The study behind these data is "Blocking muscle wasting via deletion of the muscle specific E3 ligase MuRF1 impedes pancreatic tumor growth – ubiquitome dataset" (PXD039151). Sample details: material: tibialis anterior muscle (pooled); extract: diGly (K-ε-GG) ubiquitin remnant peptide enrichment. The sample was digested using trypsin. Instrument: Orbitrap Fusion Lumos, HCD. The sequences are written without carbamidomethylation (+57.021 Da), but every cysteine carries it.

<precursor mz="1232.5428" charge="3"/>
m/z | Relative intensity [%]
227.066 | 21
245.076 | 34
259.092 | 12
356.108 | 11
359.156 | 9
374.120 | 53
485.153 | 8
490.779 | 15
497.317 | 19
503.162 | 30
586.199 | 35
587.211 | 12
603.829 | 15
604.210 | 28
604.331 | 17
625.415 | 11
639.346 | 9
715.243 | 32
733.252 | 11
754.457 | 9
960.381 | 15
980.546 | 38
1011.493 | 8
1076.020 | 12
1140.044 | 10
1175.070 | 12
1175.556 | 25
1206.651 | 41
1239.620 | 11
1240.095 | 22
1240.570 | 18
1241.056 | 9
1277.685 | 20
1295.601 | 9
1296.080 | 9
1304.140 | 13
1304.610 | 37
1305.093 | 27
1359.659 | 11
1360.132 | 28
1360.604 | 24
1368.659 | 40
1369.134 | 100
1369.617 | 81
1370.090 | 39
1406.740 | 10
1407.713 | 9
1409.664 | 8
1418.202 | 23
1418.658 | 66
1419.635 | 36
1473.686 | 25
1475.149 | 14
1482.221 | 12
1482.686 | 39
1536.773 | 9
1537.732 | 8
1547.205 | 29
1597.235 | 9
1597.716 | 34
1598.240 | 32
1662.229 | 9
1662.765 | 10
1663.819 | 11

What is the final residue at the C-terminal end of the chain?
That is lysine (K).

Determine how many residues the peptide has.
Number of residues: 31.

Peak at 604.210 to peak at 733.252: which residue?
The match is glutamate (E): gap 129.042, residue mass 129.043.

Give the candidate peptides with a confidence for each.
[Acetyl]-SDEETEQVEEEAQEEEVQEEAPEPEEKPRPK [near certain]

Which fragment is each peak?
497.317 (y4), 625.415 (y5), 754.457 (y6), 980.546 (y8), 490.779 (y8^2+), 1206.651 (y10), 603.829 (y10^2+), 1277.685 (y11), 639.346 (y11^2+), 1406.740 (y12), 1663.819 (y14), 1175.070 (y20^2+), 1597.235 (y27^2+), 245.076 (b2), 374.120 (b3), 503.162 (b4), 604.210 (b5), 733.252 (b6), 960.381 (b8), 1295.601 (y22-17^2+), 1473.686 (y25-17^2+), 227.066 (b2-18), 356.108 (b3-18), 485.153 (b4-18), 586.199 (b5-18), 715.243 (b6-18), 359.156 (int TEQ), 604.331 (y10^2+ isotope)

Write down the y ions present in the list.
y4, y5, y6, y8, y10, y11, y12, y14, y20 and y27.